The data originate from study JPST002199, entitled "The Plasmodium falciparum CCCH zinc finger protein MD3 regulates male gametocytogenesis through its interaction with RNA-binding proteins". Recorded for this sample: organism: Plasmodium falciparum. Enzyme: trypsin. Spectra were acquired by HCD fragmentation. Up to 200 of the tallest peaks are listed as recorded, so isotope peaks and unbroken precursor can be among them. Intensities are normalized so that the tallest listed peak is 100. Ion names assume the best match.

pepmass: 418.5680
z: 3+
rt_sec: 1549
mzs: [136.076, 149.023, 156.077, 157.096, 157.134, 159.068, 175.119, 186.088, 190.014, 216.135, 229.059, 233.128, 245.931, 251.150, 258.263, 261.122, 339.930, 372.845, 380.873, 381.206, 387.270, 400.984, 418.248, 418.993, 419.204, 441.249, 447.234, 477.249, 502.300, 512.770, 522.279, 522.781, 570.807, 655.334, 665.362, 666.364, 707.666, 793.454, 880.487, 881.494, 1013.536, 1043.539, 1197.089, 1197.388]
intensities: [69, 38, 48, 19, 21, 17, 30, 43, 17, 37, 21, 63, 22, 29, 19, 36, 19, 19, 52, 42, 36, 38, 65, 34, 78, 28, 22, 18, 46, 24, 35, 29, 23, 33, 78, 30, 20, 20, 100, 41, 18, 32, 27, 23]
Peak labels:
imm. Y: 136.076
y1: 175.119
y9(3+): 380.873
y9(3+) isotope: 381.206
y3: 387.270
y4: 502.300
y8(2+): 522.279
y8(2+) isotope: 522.781
y9(2+): 570.807
y5: 665.362
y5 isotope: 666.364
y6: 793.454
y7: 880.487
y7 isotope: 881.494
y8: 1043.539
Best hit: IPYSKYDVIR
Reliability: very strong
Mods: none
Elemental formula: C59H92N14O16
Precursor mass error: +0.5 ppm
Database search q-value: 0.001
Observed mass: 1252.682 Da
Residues the ladder does not order: V8-I9